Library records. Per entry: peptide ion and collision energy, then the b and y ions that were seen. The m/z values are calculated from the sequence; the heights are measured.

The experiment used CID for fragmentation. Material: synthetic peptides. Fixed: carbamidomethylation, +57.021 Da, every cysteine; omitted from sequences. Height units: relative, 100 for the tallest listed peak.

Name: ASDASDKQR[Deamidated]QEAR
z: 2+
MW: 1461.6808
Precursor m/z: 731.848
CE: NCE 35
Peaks
- (246.156,60.0) = y2
- (274.103,12.0) = b3
- (345.140,8.0) = b4
- (375.199,9.0) = y3
- (432.173,3.0) = b5
- (458.752,12.0) = y7^2
- (480.723,7.0) = b9^2
- (503.257,100.0) = y4
- (544.752,11.0) = b10^2
- (547.199,39.0) = b6
- (559.781,15.0) = y9^2
- (595.300,91.0) = y10^2
- (644.792,18.0) = b12^2
- (652.813,29.0) = y11^2
- (660.342,13.0) = y5
- (675.294,47.0) = b7
- (696.329,11.0) = y12^2
- (788.401,43.0) = y6
- (803.353,17.0) = b8
- (916.496,55.0) = y7
- (960.438,5.0) = b9
- (1031.523,4.0) = y8
- (1118.555,14.0) = y9
- (1217.539,18.0) = b11
- (1288.576,9.0) = b12

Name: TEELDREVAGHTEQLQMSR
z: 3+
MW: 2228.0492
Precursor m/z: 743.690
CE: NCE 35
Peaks
- (231.098,5.0) = b2
- (262.151,7.0) = y2
- (360.140,7.0) = b3
- (372.680,3.0) = b6^2
- (393.191,14.0) = y3
- (437.201,1.0) = b7^2
- (473.224,7.0) = b4
- (486.735,2.0) = b8^2
- (496.745,11.0) = y8^2
- (521.250,26.0) = y4
- (522.254,12.0) = b9^2
- (550.765,1.0) = b10^2
- (565.275,25.0) = y9^2
- (588.251,15.0) = b5
- (593.785,5.0) = y10^2
- (619.294,54.0) = b11^2
- (629.304,40.0) = y11^2
- (634.334,37.0) = y5
- (669.818,64.0) = b12^2
- (678.838,17.0) = y12^2
- (734.339,28.0) = b13^2
- (762.393,37.0) = y6
- (798.368,43.0) = b14^2
- (821.410,48.0) = y14^2
- (854.910,12.0) = b15^2
- (873.395,23.0) = b7
- (878.923,14.0) = y15^2
- (891.435,53.0) = y7
- (918.940,35.0) = b16^2
- (935.465,18.0) = y16^2
- (972.463,26.0) = b8
- (984.460,10.0) = b17^2
- (992.483,100.0) = y8
- (1027.976,1.0) = b18^2
- (1043.500,24.0) = b9
- (1064.508,3.0) = y18^2
- (1100.522,41.0) = b10
- (1129.542,2.0) = y9
- (1186.563,7.0) = y10
- (1237.581,5.0) = b11
- (1257.600,3.0) = y11

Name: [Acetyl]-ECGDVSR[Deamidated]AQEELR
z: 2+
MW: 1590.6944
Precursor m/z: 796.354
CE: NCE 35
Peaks
- (288.203,20.0) = y2
- (332.091,8.0) = b2
- (389.113,4.0) = b3
- (417.246,43.0) = y3
- (424.166,4.0) = b7^2
- (451.738,2.0) = y7^2
- (459.685,3.0) = b8^2
- (495.254,2.0) = y8^2
- (504.139,29.0) = b4
- (523.714,3.0) = b9^2
- (546.288,58.0) = y4
- (588.235,26.0) = b10^2
- (602.302,13.0) = y10^2
- (603.208,75.0) = b5
- (630.813,13.0) = y11^2
- (674.347,52.0) = y5
- (690.240,41.0) = b6
- (709.299,6.0) = b12^2
- (710.828,100.0) = y12^2
- (745.384,95.0) = y6
- (847.325,10.0) = b7
- (902.469,34.0) = y7
- (918.362,30.0) = b8
- (989.501,78.0) = y8
- (1046.421,14.0) = b9
- (1088.569,14.0) = y9
- (1175.463,19.0) = b10
- (1203.596,3.0) = y10
- (1260.618,17.0) = y11
- (1304.506,16.0) = b11
- (1417.590,23.0) = b12

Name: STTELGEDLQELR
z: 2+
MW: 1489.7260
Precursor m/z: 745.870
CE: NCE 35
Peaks
- (288.203,11.0) = y2
- (387.211,1.0) = y6^2
- (417.246,21.0) = y3
- (419.177,6.0) = b4
- (451.733,2.0) = y7^2
- (480.243,1.0) = y8^2
- (532.261,18.0) = b5
- (536.785,2.0) = y9^2
- (545.304,23.0) = y4
- (589.283,5.0) = b6
- (601.307,4.0) = y10^2
- (651.830,18.0) = y11^2
- (658.388,10.0) = y5
- (702.354,8.0) = y12^2
- (718.325,20.0) = b7
- (773.415,21.0) = y6
- (833.352,6.0) = b8
- (902.458,20.0) = y7
- (946.436,10.0) = b9
- (959.479,100.0) = y8
- (1072.563,25.0) = y9
- (1074.495,18.0) = b10
- (1201.606,6.0) = y10
- (1203.538,7.0) = b11
- (1302.654,1.0) = y11
- (1316.622,13.0) = b12

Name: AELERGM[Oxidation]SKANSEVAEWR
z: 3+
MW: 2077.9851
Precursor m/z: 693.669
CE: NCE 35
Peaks
- (201.087,3.0) = b2
- (314.171,3.0) = b3
- (361.198,100.0) = y2
- (402.189,1.0) = b7^2
- (443.214,2.0) = b4
- (445.705,2.0) = b8^2
- (490.241,8.0) = y3
- (495.736,1.0) = y8^2
- (509.753,6.0) = b9^2
- (531.254,5.0) = y9^2
- (545.271,26.0) = b10^2
- (561.278,34.0) = y4
- (595.302,3.0) = y10^2
- (599.315,11.0) = b5
- (602.293,18.0) = b11^2
- (638.818,5.0) = y11^2
- (645.809,7.0) = b12^2
- (656.336,6.0) = b6
- (660.346,45.0) = y5
- (710.330,9.0) = b13^2
- (740.846,6.0) = y13^2
- (759.865,9.0) = b14^2
- (789.389,19.0) = y6
- (795.383,6.0) = b15^2
- (803.372,17.0) = b7
- (818.897,10.0) = y14^2
- (859.904,84.0) = b16^2
- (876.421,27.0) = y7
- (883.418,4.0) = y15^2
- (890.404,10.0) = b8
- (939.960,13.0) = y16^2
- (952.944,3.0) = b17^2
- (990.464,33.0) = y8
- (1018.499,9.0) = b9
- (1061.501,28.0) = y9
- (1089.536,3.0) = b10
- (1203.579,2.0) = b11

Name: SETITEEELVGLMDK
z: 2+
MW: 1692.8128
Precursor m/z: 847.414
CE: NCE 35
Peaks
- (262.140,6.0) = y2
- (318.130,9.0) = b3
- (393.180,29.0) = y3
- (431.214,8.0) = b4
- (506.264,17.0) = y4
- (517.265,2.0) = y9^2
- (532.261,4.0) = b5
- (563.286,100.0) = y5
- (632.310,3.0) = y11^2
- (661.304,9.0) = b6
- (662.354,26.0) = y6
- (688.853,6.0) = y12^2
- (739.376,3.0) = y13^2
- (775.438,12.0) = y7
- (790.346,15.0) = b7
- (803.898,31.0) = y14^2
- (904.481,23.0) = y8
- (919.389,2.0) = b8
- (1032.473,10.0) = b9
- (1033.523,23.0) = y9
- (1131.542,49.0) = b10
- (1162.566,22.0) = y10
- (1188.563,13.0) = b11
- (1263.614,55.0) = y11
- (1301.647,20.0) = b12
- (1376.698,9.0) = y12
- (1432.688,15.0) = b13
- (1477.745,2.0) = y13
- (1547.714,5.0) = b14